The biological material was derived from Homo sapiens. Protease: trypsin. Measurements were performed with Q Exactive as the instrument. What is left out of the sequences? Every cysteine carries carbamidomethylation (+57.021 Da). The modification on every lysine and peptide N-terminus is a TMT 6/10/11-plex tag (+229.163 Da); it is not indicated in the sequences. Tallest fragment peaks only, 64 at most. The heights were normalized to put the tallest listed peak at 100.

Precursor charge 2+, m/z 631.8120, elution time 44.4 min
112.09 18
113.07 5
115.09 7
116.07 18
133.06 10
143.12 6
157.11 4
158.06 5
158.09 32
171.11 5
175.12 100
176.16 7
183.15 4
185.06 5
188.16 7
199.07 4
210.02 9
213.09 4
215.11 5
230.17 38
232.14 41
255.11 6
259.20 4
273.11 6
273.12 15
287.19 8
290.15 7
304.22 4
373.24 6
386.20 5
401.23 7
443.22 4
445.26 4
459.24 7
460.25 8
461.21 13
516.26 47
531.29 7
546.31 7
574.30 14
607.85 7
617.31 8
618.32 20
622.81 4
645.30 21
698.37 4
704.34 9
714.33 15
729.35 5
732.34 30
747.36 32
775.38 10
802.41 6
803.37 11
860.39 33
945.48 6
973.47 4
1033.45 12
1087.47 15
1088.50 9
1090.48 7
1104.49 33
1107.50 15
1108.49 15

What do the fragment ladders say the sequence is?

The precursor is at m/z 631.8120, its charge is 2+, and its neutral mass is 1261.609 Da.

y series read C-terminus first; origin at water plus a proton (19.018):
y1 175.12: +156.10 = R
y2 290.15: +115.03 = D
y4 460.25: +170.10 = tentatively A + V, or G + L/I, order unknown
y5 531.29: +71.04 = A
y6 618.32: +87.03 = S
y7 747.36: +129.04 = E
Subtract the last y ion from the whole peptide (MH+): 515.26 = an unread stretch

Take a proton (1.007) as the start and read the b series from the N-terminus:
b1 287.19: +286.18 = G with the terminal +229.16
b2 401.23: +114.04 = N
b3 516.26: +115.03 = D
b4 645.30: +129.04 = E
b5 732.34: +87.04 = S
b6 803.37: +71.03 = A
b7 860.39: +57.02 = G
b8 973.47: +113.08 = L/I
b9 1088.50: +115.03 = D
Remainder from the last b ion to MH+ minus water: 156.11 = R

With a calculated mass of 1261.610 Da, GNDESAGLDR is the matched peptide. The mass differences alone cannot distinguish L from I.

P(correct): 99%
Ion assignments:
112.09  imm. R-NH3
143.12  internal GL-CO
157.11  y1-H2O
158.09  y1-NH3
171.11  internal GL
175.12  y1
230.17  tag ion
259.20  a1
273.12  y2-NH3
287.19  b1
290.15  y2
373.24  a2
386.20  y3-NH3
401.23  b2
443.22  y4-NH3
460.25  y4
516.26  b3
531.29  y5
617.31  a4
618.32  y6
622.81  p-H2O 2+
645.30  b4
704.34  a5
714.33  b5-H2O
729.35  y7-H2O
732.34  b5
747.36  y7
775.38  a6
803.37  b6
860.39  b7
945.48  a8
973.47  b8
1088.50  b9